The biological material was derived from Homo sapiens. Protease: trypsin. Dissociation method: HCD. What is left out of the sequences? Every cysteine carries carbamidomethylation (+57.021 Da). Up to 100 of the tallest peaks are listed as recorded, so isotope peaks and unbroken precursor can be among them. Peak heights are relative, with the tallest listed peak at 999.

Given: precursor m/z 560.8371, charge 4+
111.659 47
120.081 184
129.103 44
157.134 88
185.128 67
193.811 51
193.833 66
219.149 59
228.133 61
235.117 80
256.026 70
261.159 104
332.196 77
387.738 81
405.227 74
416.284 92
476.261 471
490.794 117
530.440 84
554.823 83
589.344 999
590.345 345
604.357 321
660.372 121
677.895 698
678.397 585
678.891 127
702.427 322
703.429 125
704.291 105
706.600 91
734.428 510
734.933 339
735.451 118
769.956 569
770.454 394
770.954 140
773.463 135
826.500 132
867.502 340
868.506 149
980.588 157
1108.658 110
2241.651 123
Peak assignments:
416.284	y4
228.133	y6 3+
867.502	y8
980.588	y9
490.794	y9 2+
1108.658	y10
554.823	y10 2+
604.357	y11 2+
677.895	y12 2+
734.428	y13 2+
769.956	y14 2+
826.500	y15 2+
235.117	b2
405.227	b4
476.261	b5
589.344	b6
702.427	b7
773.463	b8
129.103	y1-H2O
157.134	internal IA-CO
185.128	internal IA
261.159	internal LF
332.196	internal ALF
120.081	imm. F
590.345	b6 M+1
678.397	y12 2+ M+1
703.429	b7 M+1
734.933	y13 2+ M+1
770.454	y14 2+ M+1
770.954	y14 2+ M+2
868.506	y8 M+1
Candidate sequences:
1) PHGIAIIALFVQIGKEHVGLK 99%
Mods: none
Formula: C106H174N28O25
Calculated mass: 2239.3205 Da
Precursor mass error: -0.5 ppm
Intensity explained: 87%
Bonds covered: 13 of 20
Protein match: Carbonic anhydrase-related protein (CA8, P35219)
Organism: Homo sapiens